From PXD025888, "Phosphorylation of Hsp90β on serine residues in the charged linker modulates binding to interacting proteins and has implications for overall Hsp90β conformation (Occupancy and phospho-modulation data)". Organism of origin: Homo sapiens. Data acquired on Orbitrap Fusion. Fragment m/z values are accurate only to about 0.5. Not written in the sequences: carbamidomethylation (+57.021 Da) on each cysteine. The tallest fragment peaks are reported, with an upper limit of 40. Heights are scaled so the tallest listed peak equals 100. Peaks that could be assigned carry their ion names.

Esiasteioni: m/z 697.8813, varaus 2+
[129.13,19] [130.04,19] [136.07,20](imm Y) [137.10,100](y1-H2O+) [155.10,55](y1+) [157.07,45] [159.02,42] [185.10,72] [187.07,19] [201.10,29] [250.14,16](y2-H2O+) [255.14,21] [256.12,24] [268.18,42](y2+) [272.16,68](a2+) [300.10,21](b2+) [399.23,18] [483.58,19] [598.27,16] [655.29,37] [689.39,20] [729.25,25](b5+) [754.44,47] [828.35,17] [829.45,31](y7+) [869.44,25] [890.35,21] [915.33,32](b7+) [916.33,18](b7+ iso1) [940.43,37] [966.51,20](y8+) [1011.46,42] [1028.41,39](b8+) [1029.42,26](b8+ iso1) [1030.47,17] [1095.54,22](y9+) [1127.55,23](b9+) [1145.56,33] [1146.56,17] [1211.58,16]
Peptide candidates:
1. WIEHYGEIVIK[Label:13C(6)15N(2)]: near certain
Modifications: a heavy SILAC label on K11
Theoretical neutral mass: 1393.7485 Da
Error: -0.4 ppm
Intensity explained: 45%
Protein: Oxysterol-binding protein-related protein 3 (OSBPL3, Q9H4L5)
Position in protein: 699-709
Neutral mass: 1393.748 Da
Stretches of unproven order: W1-I2, G6-E7